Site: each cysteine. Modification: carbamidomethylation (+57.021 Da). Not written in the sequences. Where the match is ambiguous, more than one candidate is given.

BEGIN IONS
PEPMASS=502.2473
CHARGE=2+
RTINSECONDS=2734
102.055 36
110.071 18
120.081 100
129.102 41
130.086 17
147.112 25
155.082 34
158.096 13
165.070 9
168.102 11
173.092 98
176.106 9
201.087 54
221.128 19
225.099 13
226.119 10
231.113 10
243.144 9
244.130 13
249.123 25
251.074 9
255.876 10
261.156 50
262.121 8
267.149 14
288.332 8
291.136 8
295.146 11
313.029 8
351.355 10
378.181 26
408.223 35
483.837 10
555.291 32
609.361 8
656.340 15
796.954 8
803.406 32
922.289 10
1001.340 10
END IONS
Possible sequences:
1. VTYQNHNK, probability 90%
Elemental formula: C43H66N14O14 | Precursor mass error: -8.2 ppm | Backbone bonds with an ion: 2 of 7 | Measured neutral mass: 1002.480 Da | Residues the ladder does not order: V1-H6
Fragment matches: 110.071 (Imm-H); 129.102 (y1-H2O+); 130.086 (y1-NH3+); 147.112 (y1+); 243.144 (y2-H2O+); 244.130 (y2-NH3+); 261.156 (y2+)

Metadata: Conditions of this sample: run type: standard. Which fragmentation method? HCD. Origin: chemical peptide synthesis.